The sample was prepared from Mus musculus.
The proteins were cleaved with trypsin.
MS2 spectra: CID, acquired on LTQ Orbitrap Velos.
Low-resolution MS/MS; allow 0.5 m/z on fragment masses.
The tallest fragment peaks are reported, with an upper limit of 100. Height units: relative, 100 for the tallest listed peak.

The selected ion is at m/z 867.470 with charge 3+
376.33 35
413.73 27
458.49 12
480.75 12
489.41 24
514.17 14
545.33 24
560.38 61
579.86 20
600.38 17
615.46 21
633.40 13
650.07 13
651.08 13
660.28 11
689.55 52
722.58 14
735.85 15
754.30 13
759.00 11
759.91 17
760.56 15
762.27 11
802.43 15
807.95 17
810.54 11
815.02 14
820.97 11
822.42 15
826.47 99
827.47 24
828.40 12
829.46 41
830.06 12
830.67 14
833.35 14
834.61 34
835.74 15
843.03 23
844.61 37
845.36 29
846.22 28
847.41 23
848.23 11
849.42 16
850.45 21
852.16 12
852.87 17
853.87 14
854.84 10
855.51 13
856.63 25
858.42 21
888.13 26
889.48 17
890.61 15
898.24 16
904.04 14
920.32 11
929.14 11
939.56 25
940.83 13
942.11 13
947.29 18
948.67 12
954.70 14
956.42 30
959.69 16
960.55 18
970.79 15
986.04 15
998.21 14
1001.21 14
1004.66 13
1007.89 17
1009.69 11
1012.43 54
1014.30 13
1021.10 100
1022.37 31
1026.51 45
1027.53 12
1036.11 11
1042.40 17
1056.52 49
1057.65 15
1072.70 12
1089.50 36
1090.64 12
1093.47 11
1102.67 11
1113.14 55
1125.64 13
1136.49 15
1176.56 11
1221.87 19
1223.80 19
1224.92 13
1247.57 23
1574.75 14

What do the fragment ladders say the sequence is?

Precursor (3+) at m/z 867.470: neutral mass 2599.388 Da.

In the y series, reading runs from the C-terminus and begins at water plus a proton (19.018):
y1 376.33: +357.31 = K(+229.16)
y2 489.41: +113.08 = L/I
y3 560.38: +70.97 = A
y4 689.55: +129.17 = E
y5 826.47: +136.92 = H
y6 939.56: +113.09 = L/I
y7 1026.51: +86.95 = S
y8 1125.64: +99.13 = V
Step from the final y ion to the whole peptide (MH+): 1474.76 = residues left unassigned

b ladder as read from the N-terminus, with a proton (1.007) as the base:
b 600.38: +599.37 = residues left unassigned
b 829.46: +229.08 = a gap that may be D + N, or Q + T (this step gives no order)
b 960.55: +131.09 = M
b 1089.50: +128.95 = E
b 1176.56: +87.06 = S
b 1247.57: +71.01 = A
b 1574.75: +327.18 = a gap that may be C(+125.05) + V (this step gives no order)

From b 1247.57, y 1125.64 and the neutral mass: 228.19 = C(+125.05)

Partial sequence: (599.37 Da)(229.08 Da)MESAC(+125.05)VSLHEALK(+229.16). I and L are not distinguished.

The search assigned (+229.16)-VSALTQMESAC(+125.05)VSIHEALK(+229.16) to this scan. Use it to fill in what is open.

(+229.16)-VSAL accounts for the 599.37 gap (calc. 599.385).
TQ accounts for the 229.08 gap (calc. 229.106).
Total: 2599.376 Da calculated, 2599.388 Da from the precursor.

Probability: 99%
Identified fragments: 376.33 is y(1); 489.41 is y(2); 560.38 is y(3); 600.38 is b(4); 689.55 is y(4); 820.97 is y(12)++; 826.47 is y(5); 827.47 is y(5) 13C; 829.46 is b(6); 888.13 is b(14)++; 939.56 is y(6); 956.42 is b(15)++; 960.55 is b(7); 1001.21 is y(15)++; 1021.10 is b(16)++; 1026.51 is y(7); 1027.53 is y(7) 13C; 1056.52 is b(17)++; 1089.50 is b(8); 1090.64 is b(8) 13C; 1113.14 is b(18)++; 1125.64 is y(8); 1136.49 is y(18)++; 1176.56 is b(9); 1247.57 is b(10); 1574.75 is b(12)